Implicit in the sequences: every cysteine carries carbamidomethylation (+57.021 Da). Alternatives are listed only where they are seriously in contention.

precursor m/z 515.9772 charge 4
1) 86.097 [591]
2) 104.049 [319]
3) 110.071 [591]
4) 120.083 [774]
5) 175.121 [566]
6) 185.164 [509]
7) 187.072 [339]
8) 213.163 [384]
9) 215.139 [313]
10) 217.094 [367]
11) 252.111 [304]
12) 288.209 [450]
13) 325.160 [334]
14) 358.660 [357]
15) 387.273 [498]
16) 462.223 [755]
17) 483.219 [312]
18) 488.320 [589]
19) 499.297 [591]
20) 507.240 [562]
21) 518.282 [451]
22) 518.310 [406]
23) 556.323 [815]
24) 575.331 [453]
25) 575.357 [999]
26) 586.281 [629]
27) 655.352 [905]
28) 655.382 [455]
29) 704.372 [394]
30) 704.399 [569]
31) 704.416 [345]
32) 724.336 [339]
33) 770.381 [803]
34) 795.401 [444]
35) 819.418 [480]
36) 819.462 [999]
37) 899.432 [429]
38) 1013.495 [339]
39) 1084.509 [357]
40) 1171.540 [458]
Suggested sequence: MTNHCVFSANEDHETIR
Match probability: 90%
Modifications: only the fixed ones
Chemical formula: C84H129N27O30S2
Mass error: -2.1 ppm
Matched intensity: 36%
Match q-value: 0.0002
Protein match: eIF5-mimic protein 1 (BZW2, Q9Y6E2)
Protein's organism: Homo sapiens
Measured neutral mass: 2059.880 Da
Peak annotations: {"L/I immonium": 86.10, "H immonium": 110.07, "F immonium": 120.08, "y1": 175.12, "y2": 288.21, "y16^4": 483.22, "y8^2": 507.24, "y10^2": 586.28, "y5": 655.35, "y6": 770.38, "y7": 899.43, "y9": 1084.51, "y10": 1171.54}

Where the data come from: Sampled organism(s): Homo sapiens. The sample: material: induced pluripotent stem cells; strain: 32R1-P32. Cleavage enzyme: trypsin. Acquisition instrument: TripleTOF 5600.